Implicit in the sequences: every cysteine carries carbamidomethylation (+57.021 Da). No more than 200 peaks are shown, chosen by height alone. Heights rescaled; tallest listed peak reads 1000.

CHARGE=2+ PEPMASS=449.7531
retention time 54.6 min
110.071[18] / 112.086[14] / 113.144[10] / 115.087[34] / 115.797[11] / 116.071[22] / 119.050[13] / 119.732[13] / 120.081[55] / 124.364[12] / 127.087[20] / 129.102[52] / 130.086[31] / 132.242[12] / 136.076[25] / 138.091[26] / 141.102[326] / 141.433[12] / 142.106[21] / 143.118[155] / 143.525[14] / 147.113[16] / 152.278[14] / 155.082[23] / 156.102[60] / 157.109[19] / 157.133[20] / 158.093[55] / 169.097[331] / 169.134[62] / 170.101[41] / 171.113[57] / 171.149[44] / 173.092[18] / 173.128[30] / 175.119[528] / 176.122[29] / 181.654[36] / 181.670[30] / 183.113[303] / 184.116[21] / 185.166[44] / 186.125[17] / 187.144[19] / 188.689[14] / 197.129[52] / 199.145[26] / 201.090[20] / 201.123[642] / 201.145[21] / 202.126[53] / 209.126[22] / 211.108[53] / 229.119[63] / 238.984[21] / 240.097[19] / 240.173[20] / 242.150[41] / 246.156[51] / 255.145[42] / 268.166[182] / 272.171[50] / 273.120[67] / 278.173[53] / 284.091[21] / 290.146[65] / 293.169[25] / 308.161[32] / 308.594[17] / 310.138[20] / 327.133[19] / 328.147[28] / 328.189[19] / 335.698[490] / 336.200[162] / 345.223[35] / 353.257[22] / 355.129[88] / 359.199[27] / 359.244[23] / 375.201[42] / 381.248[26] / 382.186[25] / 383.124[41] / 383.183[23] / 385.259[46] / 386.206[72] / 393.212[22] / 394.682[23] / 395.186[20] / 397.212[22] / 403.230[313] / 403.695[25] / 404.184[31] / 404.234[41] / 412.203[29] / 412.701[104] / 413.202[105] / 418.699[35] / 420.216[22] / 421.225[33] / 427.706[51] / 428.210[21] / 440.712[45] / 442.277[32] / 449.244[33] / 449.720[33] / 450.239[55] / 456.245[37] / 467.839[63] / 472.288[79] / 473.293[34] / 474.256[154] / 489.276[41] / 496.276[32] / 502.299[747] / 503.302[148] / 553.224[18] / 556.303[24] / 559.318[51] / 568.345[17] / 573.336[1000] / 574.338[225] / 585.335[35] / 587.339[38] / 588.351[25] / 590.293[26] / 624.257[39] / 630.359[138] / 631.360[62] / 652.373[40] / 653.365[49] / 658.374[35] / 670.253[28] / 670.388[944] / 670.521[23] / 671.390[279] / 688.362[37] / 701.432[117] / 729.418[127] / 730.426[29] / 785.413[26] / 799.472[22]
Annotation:
* 112.086 = R-NH3 immonium
* 141.102 = int PA-CO
* 142.106 = int PA-CO isotope
* 143.118 = int AV-CO
* 157.109 = y1-H2O
* 158.093 = y1-NH3
* 169.097 = int PA
* 169.134 = int VP-CO
* 170.101 = int PA isotope
* 171.113 = int AV
* 175.119 = y1
* 176.122 = y1 isotope
* 197.129 = int VP
* 201.123 = a2
* 202.126 = a2 isotope
* 211.108 = b2-H2O
* 229.119 = b2
* 268.166 = int VPA
* 273.120 = y2-NH3
* 290.146 = y2
* 308.161 = b3-H2O
* 328.189 = int VLD
* 335.698 = y6++
* 336.200 = y6++ isotope
* 381.248 = int PAVL
* 386.206 = y3-NH3
* 397.212 = b4
* 403.230 = y3
* 404.234 = y3 isotope
* 496.276 = b5
* 502.299 = y4
* 503.302 = y4 isotope
* 556.303 = y5-NH3
* 573.336 = y5
* 574.338 = y5 isotope
* 652.373 = y6-H2O
* 653.365 = y6-NH3
* 670.388 = y6
* 671.390 = y6 isotope
Peptide call: EVPAVLDR
How sure: 99%
Chemical formula: C39H67N11O13; Calculated monoisotopic mass: 897.4920 Da; Precursor error: -0.4 ppm; Explained intensity: 65%; Cleavages seen: 6 of 7; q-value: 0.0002; Source protein: Beta-hexosaminidase LpqI (lpqI, L7N6B0); Protein positions: 347-354; Species: Mycobacterium tuberculosis; Order not fixed by the main ion series: E1-V2

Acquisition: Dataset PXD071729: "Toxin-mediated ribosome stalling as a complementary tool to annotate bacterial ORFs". In terms of species, the sample is from Mycobacterium tuberculosis H37Rv. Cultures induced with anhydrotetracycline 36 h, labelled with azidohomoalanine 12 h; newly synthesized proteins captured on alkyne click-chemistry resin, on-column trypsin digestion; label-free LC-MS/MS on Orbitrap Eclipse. Digested with trypsin. Analysis was carried out on Orbitrap Eclipse.